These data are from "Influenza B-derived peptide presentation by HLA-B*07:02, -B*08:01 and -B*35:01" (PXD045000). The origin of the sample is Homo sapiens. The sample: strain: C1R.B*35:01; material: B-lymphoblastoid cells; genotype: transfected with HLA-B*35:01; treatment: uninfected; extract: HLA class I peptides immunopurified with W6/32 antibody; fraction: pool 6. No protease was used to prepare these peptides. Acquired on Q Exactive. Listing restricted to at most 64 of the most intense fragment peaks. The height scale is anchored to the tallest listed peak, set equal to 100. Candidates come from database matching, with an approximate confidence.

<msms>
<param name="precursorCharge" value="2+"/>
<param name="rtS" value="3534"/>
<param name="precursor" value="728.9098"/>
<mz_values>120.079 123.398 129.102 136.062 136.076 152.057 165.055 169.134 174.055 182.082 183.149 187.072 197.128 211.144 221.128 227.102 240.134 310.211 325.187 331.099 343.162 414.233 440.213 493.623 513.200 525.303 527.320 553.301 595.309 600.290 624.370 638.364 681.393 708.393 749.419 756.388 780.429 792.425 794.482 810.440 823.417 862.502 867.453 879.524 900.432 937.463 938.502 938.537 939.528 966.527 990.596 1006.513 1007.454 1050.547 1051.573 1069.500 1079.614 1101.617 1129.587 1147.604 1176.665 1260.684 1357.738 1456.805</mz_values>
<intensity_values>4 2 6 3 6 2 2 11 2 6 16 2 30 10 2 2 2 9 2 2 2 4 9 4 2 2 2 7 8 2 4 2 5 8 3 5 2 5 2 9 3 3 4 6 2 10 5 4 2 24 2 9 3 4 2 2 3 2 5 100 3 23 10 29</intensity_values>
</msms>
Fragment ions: 182.082 (y1 +Y); 595.309 (y5); 708.393 (y6 +L); 823.417 (y7 +D); 937.463 (y8 +N); 1050.547 (y9 +I); 1147.604 (y10 +P); 1260.684 (y11 +L); 1357.738 (y12 +P); 197.128 (b2 +VP); 310.211 (b3 +L); 749.419 (b7); 862.502 (b8 +L); 990.596 (b9 +K); 1176.665 (b11 +EG); 638.364 (b12^2 +V); 1129.587 (y10-H2O); 169.134 (a2); 1456.805 (precursor); 183.149 (internal PL-CO); 187.072 (internal EG); 211.144 (internal PL); 325.187 (internal PIN); 343.162 (internal IND); 414.233 (internal KEGV); 440.213 (internal PIND); 553.301 (internal PINDL); 681.393 (internal PINDLK); 136.076 (Y immonium)
Peptide candidates:
1) VPLPINDLKEGVY, 0.99
Modified residues: none | Monoisotopic mass: 1455.7973 Da | Precursor mass error: +5.3 ppm | Explained intensity: 71% | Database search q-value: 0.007 | From protein: Epsilon-sarcoglycan (SGCE, O43556) | Residues whose order the peaks leave open: E10-G11